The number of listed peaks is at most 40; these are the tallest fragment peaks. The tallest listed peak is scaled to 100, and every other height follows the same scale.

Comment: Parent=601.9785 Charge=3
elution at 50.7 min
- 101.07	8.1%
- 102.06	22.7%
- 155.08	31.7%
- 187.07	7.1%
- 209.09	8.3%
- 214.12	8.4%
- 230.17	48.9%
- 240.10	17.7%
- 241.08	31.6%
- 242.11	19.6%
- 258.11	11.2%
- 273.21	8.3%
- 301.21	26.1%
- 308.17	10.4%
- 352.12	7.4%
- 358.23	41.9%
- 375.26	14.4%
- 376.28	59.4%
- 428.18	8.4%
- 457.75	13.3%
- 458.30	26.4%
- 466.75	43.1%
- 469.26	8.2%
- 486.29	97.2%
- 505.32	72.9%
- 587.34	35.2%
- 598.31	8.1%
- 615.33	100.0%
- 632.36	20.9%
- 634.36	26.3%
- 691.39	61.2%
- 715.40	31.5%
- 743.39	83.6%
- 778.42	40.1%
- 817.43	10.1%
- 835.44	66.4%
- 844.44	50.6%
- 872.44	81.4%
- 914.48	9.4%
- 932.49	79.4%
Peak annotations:
m/z 376.28: y1 +K[+229.1629]
m/z 505.32: y2 +E
m/z 634.36: y3 +E
m/z 691.39: y4 +G
m/z 778.42: y5 +S
m/z 835.44: y6 +G
m/z 932.49: y7 +P
m/z 466.75: y7++
m/z 301.21: b1 +[+229.1629]-A
m/z 358.23: b2 +G
m/z 486.29: b3 +Q
m/z 615.33: b4 +E
m/z 743.39: b5 +Q
m/z 872.44: b6 +E
m/z 817.43: y6-H2O
m/z 914.48: y7-H2O
m/z 457.75: y7-H2O++
m/z 469.26: b3-NH3
m/z 598.31: b4-NH3
m/z 273.21: a1
m/z 458.30: a3
m/z 587.34: a4
m/z 715.40: a5
m/z 844.44: a6
m/z 155.08: internal PG
m/z 187.07: internal GE
m/z 240.10: internal QE-H2O
m/z 242.11: internal PGS
m/z 258.11: internal QE
m/z 428.18: internal PGSGE
m/z 101.07: Imm-Q
m/z 102.06: Imm-E
m/z 230.17: intact tag
Ranked matches:
1. [+229.1629]-AGQEQEPGSGEEK[+229.1629] [almost certain, 99%]
Modified residues: a TMT 6/10/11-plex tag on the N-terminus and a TMT 6/10/11-plex tag on K13; Calculated mass: 1802.9052 Da; Precursor error: +4.7 ppm; Matched intensity: 93%; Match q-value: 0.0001; Taxon: Desulfitobacterium hafniense; Order not fixed by the main ion series: none

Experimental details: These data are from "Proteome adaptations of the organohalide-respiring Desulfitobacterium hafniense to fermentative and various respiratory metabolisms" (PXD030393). This one is from Desulfitobacterium hafniense DCB-2. Sample details: strain: DCB-2; material: cells; extract: OFF-Gel peptide fraction; fraction: 01. Protease: trypsin. Instrument used: Orbitrap Fusion Lumos. Fragmentation used: HCD.